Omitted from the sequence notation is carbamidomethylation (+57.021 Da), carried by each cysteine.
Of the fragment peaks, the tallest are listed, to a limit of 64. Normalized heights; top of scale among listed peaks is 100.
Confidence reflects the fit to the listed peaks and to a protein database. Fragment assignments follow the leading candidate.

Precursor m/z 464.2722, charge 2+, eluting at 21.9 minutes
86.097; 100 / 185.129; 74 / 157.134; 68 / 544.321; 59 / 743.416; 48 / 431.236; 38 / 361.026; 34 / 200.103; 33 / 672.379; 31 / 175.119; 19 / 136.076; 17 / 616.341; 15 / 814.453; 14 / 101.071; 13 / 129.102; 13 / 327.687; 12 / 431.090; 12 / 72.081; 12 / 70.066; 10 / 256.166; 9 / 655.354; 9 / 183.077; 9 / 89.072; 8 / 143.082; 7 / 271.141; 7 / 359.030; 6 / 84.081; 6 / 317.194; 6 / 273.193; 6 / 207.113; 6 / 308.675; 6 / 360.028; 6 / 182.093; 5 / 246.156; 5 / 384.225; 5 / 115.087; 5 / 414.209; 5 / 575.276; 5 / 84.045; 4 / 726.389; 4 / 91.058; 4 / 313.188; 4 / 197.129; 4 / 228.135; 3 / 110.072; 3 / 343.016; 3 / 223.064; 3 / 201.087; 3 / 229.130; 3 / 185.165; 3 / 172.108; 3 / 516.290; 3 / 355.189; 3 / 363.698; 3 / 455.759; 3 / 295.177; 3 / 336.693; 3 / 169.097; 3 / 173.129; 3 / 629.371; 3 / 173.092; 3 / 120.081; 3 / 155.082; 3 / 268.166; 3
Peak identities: 175.119 [y1+ +R] | 246.156 [y2+ +A] | 317.194 [y3+ +A] | 431.236 [y4+ +N] | 544.321 [y5+ +I] | 672.379 [y6+ +Q] | 336.693 [y6++] | 743.416 [y7+ +A] | 814.453 [y8+ +A] | 185.129 [b2+ +LA] | 256.166 [b3+ +A] | 384.225 [b4+ +Q] | 229.130 [y2-NH3+] | 414.209 [y4-NH3+] | 655.354 [y6-NH3+] | 726.389 [y7-NH3+] | 363.698 [y7-NH3++] | 157.134 [a2+] | 455.759 [p-NH3++] | 115.087 [AA-CO internal] | 143.082 [AA internal] | 172.108 [AQ-CO internal] | 200.103 [AQ internal] | 228.135 [IN internal] | 271.141 [AAQ internal] | 313.188 [AQI internal] | 84.045 [imm Q-NH3] | 86.097 [imm L/I] | 101.071 [imm Q]
Likeliest peptide: LAAQINAAR, probability 0.99
Precursor mass error: +0.1 ppm
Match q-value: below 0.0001
Residues whose order the peaks leave open: none

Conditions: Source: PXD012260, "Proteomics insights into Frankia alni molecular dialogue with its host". Species sampled: Frankia alni ACN14a. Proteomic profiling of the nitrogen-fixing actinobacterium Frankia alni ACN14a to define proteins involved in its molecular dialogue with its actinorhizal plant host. Sample conditions: strain: ACN14a. Enzyme: trypsin. Mass spectrometer used: Q Exactive.